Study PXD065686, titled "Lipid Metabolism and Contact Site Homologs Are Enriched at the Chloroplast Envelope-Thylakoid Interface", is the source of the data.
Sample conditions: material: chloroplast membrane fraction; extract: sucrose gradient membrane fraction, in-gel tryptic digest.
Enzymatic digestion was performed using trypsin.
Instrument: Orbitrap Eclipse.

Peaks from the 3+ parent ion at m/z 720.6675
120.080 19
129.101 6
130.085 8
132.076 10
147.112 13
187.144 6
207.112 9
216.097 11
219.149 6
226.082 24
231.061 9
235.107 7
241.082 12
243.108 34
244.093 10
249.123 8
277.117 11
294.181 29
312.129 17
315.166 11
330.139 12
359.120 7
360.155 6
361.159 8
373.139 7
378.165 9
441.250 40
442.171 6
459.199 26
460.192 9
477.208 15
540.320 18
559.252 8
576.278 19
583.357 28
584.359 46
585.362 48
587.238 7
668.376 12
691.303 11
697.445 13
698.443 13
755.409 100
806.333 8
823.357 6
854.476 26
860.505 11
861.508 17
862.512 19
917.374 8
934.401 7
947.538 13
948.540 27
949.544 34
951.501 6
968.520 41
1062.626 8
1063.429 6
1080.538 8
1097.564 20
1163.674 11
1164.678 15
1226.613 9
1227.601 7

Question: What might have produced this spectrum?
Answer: NQSFVDDQEENVSQVFFK (confidence 0.99)

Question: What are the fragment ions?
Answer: 147.112 = y1; 294.181 = y2; 441.250 = y3; 540.320 = y4; 668.376 = y5; 755.409 = y6; 854.476 = y7; 968.520 = y8; 1097.564 = y9; 1226.613 = y10; 243.108 = b2; 330.139 = b3; 477.208 = b4; 576.278 = b5; 691.303 = b6; 806.333 = b7; 1063.429 = b9; 129.101 = y1-H2O; 130.085 = y1-NH3; 951.501 = y8-NH3; 1080.538 = y9-NH3; 226.082 = b2-NH3; 312.129 = b3-H2O; 459.199 = b4-H2O; 559.252 = b5-NH3; 207.112 = SF-CO internal; 216.097 = QS internal; 231.061 = DD internal; 235.107 = SF internal; 244.093 = DQ internal; 315.166 = VSQ internal; 359.120 = DDQ internal; 120.080 = F immonium